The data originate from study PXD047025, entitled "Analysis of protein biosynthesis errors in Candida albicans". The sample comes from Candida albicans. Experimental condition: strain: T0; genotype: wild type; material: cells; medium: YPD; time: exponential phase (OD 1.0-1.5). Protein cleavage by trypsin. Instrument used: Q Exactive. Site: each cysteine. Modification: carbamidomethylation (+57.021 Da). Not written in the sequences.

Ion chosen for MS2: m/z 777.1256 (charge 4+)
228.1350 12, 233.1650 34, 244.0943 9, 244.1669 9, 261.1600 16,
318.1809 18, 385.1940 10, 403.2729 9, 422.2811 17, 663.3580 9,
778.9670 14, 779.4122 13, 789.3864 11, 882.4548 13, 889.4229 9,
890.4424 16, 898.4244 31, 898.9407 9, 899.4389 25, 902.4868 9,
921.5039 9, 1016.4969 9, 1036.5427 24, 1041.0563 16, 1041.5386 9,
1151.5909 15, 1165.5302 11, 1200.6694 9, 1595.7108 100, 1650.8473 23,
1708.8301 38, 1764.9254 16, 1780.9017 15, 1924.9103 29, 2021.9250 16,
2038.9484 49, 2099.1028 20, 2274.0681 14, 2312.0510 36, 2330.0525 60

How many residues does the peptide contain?
27 residues.

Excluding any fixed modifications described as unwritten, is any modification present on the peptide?
None to report.

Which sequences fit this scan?
FLGLMTIGSFNESISNENDKENQDFKK
ID confidence: very high, 99%

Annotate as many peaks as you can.
a2 233.1650, NE internal 244.0943, b2 261.1600, b3 318.1809, y3 422.2811, b6 663.3580, y6 779.4122, y15-H2O++ 889.4229, y7-H2O 890.4424, y15++ 898.4244, b9-H2O 902.4868, y8 1036.5427, y9 1151.5909, y20++ 1165.5302, y13 1595.7108, y14 1708.8301, y16 1924.9103, y17-NH3 2021.9250, y17 2038.9484, y20-H2O 2312.0510, y20 2330.0525